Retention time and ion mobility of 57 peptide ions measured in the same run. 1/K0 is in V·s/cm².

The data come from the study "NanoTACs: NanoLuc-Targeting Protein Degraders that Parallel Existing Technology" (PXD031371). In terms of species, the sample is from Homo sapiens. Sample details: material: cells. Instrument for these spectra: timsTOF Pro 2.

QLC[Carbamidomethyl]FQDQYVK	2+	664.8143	63.4	0.933
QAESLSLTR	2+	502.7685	44.2	0.808
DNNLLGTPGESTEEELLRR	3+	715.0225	84.5	0.925
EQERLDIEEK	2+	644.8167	39.6	0.927
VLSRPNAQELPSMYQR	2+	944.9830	62.7	1.106
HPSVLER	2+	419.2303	39.1	0.770
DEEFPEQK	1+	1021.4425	39.8	1.397
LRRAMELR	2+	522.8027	46.2	0.834
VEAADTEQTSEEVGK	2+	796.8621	39.7	0.982
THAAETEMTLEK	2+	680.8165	37.9	0.938
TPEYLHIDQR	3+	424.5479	50.2	0.761
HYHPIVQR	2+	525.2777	12.2	0.841
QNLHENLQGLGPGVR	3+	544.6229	55.0	0.763
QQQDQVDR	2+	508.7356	11.3	0.802
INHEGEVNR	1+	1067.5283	11.3	1.438
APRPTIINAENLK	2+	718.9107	53.8	0.976
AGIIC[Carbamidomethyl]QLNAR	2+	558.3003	56.5	0.858
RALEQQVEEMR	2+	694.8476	46.6	0.955
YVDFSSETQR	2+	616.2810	49.4	0.892
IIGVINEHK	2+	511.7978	40.0	0.848
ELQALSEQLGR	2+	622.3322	64.6	0.899
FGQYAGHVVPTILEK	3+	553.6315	75.8	0.807
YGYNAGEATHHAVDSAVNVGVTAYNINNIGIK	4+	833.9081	91.6	1.019
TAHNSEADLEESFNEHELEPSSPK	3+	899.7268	67.6	1.035
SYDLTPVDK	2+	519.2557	50.9	0.820
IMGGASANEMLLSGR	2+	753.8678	72.6	0.992
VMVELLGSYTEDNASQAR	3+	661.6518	86.5	0.893
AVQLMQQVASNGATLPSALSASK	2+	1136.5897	91.5	1.241
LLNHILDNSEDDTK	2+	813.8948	58.5	1.047
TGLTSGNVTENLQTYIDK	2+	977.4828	87.9	1.110
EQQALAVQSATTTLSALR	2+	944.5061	88.1	1.130
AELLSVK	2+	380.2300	44.4	0.723
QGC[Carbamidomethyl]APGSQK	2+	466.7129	13.6	0.780
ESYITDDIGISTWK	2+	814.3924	92.4	1.025
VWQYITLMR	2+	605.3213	91.5	0.906
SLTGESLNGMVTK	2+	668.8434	62.4	0.927
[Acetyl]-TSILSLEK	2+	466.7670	57.7	0.805
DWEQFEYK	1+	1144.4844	74.3	1.504
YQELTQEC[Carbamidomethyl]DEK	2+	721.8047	40.0	0.949
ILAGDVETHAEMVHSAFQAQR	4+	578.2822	73.7	0.800
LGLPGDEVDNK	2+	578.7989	56.1	0.861
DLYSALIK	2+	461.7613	82.9	0.783
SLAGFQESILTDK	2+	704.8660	83.4	0.976
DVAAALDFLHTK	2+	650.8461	89.6	0.965
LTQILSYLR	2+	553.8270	86.8	0.865
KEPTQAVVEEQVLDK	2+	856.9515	57.3	1.039
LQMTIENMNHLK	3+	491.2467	63.9	0.792
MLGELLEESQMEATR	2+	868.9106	89.3	1.024
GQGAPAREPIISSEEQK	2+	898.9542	41.8	1.065
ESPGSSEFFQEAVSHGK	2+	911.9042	66.1	1.087
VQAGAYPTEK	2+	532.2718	34.8	0.829
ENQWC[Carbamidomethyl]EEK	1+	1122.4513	34.6	1.462
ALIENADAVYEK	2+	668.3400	62.4	0.954
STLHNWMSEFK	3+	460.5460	72.9	0.733
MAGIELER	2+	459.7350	62.4	0.789
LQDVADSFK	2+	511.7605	54.2	0.826
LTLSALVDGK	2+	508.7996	79.2	0.824